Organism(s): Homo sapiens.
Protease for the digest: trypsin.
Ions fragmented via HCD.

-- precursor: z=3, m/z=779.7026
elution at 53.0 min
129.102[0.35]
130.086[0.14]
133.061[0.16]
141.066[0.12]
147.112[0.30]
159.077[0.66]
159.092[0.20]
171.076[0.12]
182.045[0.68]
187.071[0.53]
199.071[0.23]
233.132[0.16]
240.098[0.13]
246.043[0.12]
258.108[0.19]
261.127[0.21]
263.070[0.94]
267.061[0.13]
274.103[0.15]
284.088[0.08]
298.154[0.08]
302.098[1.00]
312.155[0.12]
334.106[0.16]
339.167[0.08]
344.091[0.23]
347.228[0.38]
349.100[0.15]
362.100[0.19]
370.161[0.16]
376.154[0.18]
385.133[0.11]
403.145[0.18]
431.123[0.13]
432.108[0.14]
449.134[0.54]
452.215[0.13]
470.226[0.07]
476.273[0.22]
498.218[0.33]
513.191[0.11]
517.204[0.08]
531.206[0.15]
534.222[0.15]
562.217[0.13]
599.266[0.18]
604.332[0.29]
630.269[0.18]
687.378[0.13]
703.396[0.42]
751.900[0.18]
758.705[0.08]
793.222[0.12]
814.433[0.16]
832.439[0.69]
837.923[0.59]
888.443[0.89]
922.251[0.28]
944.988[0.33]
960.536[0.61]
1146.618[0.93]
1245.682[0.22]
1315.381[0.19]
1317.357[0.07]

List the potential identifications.
DADM(+15.99)LTGDEQVWKEVQESLK
ID confidence: 99%

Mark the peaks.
{"y1-H2O": 129.102, "y1-NH3": 130.086, "y1": 147.112, "a2": 159.077, "Imm-W": 159.092, "b2": 187.071, "int M(+15.99)L-CO": 233.132, "int EQ-H2O": 240.098, "int EQ": 258.108, "int M(+15.99)L": 261.127, "int DM(+15.99)": 263.070, "a3": 274.103, "b3-H2O": 284.088, "b3": 302.098, "int ADM(+15.99)": 334.106, "y3": 347.228, "int DM(+15.99)L": 376.154, "b4-CH4SO": 385.133, "int TGDE": 403.145, "b4-H2O": 431.123, "b4": 449.134, "y4": 476.273, "b5-CH4SO": 498.218, "a5": 534.222, "b5": 562.217, "b6-CH4SO": 599.266, "y5": 604.332, "y11++": 687.378, "y6": 703.396, "y12++": 751.900, "y7-H2O": 814.433, "y7": 832.439, "y14++": 837.923, "y15++": 888.443, "y16++": 944.988, "y8": 960.536, "y9": 1146.618, "y10": 1245.682}

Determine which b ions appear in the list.
b2, b3, b4 and b5.

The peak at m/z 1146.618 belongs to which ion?
The ion y9 gives the peak at m/z 1146.618; it corresponds to the last 9 residues (WKEVQESLK), charge 1+.